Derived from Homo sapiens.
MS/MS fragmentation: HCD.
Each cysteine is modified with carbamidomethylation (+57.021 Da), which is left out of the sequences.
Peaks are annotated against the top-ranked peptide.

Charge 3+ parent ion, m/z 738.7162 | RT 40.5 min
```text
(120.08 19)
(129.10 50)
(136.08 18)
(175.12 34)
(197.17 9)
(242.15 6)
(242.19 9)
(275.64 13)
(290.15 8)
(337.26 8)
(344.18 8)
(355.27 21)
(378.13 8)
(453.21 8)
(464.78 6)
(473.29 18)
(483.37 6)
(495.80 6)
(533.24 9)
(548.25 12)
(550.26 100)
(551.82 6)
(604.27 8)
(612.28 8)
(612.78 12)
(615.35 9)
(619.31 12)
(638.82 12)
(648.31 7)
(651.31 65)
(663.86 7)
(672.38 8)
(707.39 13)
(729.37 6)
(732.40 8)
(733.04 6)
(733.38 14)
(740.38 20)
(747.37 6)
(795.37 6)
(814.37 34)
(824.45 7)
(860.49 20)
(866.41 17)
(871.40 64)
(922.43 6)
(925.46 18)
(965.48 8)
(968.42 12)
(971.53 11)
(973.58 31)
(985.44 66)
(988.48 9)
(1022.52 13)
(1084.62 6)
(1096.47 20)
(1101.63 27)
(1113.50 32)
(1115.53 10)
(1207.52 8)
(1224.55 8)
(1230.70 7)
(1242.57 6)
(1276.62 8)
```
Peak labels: y1 (175.12); y2 (290.15); y3 (453.21); y4 (550.26); y4++ (275.64); y5 (651.31); y6 (814.37); y7 (871.40); y8 (985.44); y9 (1113.50); b2 (242.19); b3 (355.27); b4 (483.37); b7 (860.49); b8 (973.58); b9 (1101.63); b10++ (615.35); b11++ (672.38); y4-NH3 (533.24); y8-NH3 (968.42); y9-NH3 (1096.47); y9-H2O++ (548.25); y10-H2O++ (612.28); y10-NH3++ (612.78); b3-H2O (337.26); b11-NH3++ (663.86); parent-NH3+++ (733.04); internal LQ (242.15); internal DDF (378.13); F immonium (120.08); Y immonium (136.08)
Sequences that fit: {"KLIKDDFLQQNGYTPYDR": "near certain, 99%"}
Mods: none | Calculated mass: 2213.1117 Da | Share of listed intensity explained: 66% | Source protein: V-type proton ATPase catalytic subunit A (ATP6V1A, P38606) | Taxon: Homo sapiens | Precursor neutral mass: 2213.127 Da | Stretches of unproven order: K1-L2, D5-F7